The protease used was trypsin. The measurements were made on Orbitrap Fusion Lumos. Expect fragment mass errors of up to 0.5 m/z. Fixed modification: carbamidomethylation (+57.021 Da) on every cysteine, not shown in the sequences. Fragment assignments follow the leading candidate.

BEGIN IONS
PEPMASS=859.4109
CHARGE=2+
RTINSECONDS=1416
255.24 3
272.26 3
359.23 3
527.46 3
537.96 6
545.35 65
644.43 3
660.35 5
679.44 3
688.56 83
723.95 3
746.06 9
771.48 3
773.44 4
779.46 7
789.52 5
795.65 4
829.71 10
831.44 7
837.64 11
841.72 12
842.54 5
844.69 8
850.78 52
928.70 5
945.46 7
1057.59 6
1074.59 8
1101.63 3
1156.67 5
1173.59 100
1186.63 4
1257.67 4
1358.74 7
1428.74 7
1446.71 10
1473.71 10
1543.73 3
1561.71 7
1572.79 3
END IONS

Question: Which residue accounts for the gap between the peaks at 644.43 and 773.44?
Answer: The observed gap, 129.01, agrees with the residue mass of glutamate (E), 129.04.

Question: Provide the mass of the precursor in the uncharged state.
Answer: 1716.807 Da, calculated as (m/z − 1.00728) × 2.

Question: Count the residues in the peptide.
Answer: Length: 14 residues.

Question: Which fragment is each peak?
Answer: 272.26 y2+, 359.23 y3+, 545.35 y4+, 660.35 y5+, 789.52 y6+, 945.46 y7+, 1074.59 y8+, 537.96 y8++, 688.56 y11++, 746.06 y12++, 795.65 y13++, 644.43 b6+, 773.44 b7+, 1173.59 b10+, 1446.71 b12+, 723.95 b12++, 1543.73 b13+, 255.24 y2-NH3+, 527.46 y4-H2O+, 771.48 y6-H2O+, 1057.59 y8-NH3+, 1186.63 y9-NH3+, 1257.67 y10-NH3+, 1358.74 y11-NH3+, 679.44 y11-H2O++, 1473.71 y12-NH3+, 1572.79 y13-NH3+, 1156.67 b10-NH3+, 1428.74 b12-H2O+, 850.78 p-H2O++

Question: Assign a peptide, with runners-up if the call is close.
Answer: KVDTAEEREDWSPR
Confidence: 99%

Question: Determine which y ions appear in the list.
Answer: y2, y3, y4, y5, y6, y7, y8, y11, y12 and y13.

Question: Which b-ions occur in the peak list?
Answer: b6, b7, b10, b12 and b13.